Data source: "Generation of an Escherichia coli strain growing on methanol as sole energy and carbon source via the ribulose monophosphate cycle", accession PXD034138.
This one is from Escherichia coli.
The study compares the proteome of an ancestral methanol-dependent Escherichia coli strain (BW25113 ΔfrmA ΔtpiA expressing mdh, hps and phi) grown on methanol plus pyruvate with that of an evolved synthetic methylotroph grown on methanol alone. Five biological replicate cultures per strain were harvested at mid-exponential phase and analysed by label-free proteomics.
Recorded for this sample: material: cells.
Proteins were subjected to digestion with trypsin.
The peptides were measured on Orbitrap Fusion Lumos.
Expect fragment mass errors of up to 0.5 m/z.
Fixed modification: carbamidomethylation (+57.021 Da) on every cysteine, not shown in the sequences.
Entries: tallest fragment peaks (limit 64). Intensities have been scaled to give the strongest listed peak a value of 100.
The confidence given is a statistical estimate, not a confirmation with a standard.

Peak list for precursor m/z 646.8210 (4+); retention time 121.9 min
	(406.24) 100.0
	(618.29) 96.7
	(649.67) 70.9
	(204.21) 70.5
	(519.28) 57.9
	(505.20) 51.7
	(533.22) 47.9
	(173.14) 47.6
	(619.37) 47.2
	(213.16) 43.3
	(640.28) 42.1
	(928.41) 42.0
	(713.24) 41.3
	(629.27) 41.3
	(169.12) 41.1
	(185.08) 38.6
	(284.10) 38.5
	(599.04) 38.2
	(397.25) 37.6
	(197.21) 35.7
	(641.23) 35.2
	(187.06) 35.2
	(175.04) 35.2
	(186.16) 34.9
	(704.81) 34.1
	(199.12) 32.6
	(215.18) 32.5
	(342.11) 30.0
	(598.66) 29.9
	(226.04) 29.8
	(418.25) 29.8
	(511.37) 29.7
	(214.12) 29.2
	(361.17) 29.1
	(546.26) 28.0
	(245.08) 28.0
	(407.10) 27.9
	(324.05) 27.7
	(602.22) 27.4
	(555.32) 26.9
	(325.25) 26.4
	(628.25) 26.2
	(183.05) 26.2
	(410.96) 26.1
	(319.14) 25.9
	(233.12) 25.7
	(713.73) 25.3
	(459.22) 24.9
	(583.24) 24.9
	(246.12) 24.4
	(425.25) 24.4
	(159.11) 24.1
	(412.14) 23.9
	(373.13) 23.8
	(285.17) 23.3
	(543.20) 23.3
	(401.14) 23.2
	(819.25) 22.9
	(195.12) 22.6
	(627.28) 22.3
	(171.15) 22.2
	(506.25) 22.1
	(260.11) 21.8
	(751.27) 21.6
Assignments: 204.21 y2+ +GK | 319.14 y3+ +D | 406.24 y4+ +S | 505.20 y5+ +V | 618.29 y6+ +L | 628.25 b5+ | 928.41 b7+ +NW | 533.22 b8++ +H | 599.04 b9++ +M | 713.24 b11++ +TQ | 819.25 b13++ +PD | 226.04 a2+ | 159.11 Imm-W | 407.10 y4+ iso1 | 506.25 y5+ iso1 | 619.37 y6+ iso1
Potential peptides:
1. RPNLFNWHMTQPDESILVSDGK (confidence 0.99)
Mods: none
Elemental formula: C114H174N32O35S
Calculated monoisotopic mass: 2583.2540 Da
Error: +0.3 ppm
Share of listed intensity explained: 32%
Cleavages seen: 11 of 21